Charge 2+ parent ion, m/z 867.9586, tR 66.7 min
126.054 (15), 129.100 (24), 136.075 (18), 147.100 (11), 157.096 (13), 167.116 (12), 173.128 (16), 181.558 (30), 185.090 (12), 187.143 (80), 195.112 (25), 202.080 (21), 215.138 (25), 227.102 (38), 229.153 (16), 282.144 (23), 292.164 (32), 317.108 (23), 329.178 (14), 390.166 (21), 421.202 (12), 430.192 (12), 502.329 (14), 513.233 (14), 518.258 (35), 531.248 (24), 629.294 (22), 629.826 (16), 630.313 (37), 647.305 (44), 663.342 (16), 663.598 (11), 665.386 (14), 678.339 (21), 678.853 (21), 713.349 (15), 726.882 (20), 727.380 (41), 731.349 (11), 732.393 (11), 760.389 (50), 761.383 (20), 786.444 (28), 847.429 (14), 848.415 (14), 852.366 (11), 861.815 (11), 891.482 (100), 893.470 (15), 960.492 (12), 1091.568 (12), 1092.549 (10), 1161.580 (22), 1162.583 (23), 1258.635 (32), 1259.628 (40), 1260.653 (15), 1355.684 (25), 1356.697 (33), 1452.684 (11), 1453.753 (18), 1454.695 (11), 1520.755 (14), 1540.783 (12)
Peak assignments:
502.33 y4+
665.39 y5+ +Y
891.48 y7+ +PE
1520.76 y13+
215.14 b2+ +TI
329.18 b3+ +N
531.25 b5+ +SD
731.35 b7+ +IS
513.23 b5-H2O+
713.35 b7-H2O+
187.14 a2+
317.11 NSD internal
390.17 PEY internal
430.19 INSD internal
518.26 PEYK internal
647.31 PEYKE internal
760.39 PEYKEL internal
136.08 immonium Y
Proposed peptides:
1. TINSDISIPEYKELL: 99%
Modifications: none
Elemental formula: C78H127N17O27
Theoretical neutral mass: 1733.9087 Da
Mass error: -3.5 ppm
Explained intensity: 37%
Bonds covered: 7 of 14
Protein's organism: Homo sapiens
Observed mass: 1733.903 Da
Order taken from the database: T1-I2, S4-D5, I6-S7, P9-E10, K12-L15

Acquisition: Biological source: Homo sapiens. Recorded for this sample: material: tear fluid; extract: endogenous peptides (10 kDa filtrate). Enzyme field: none; sample not digested. Measured on Orbitrap Eclipse (HCD).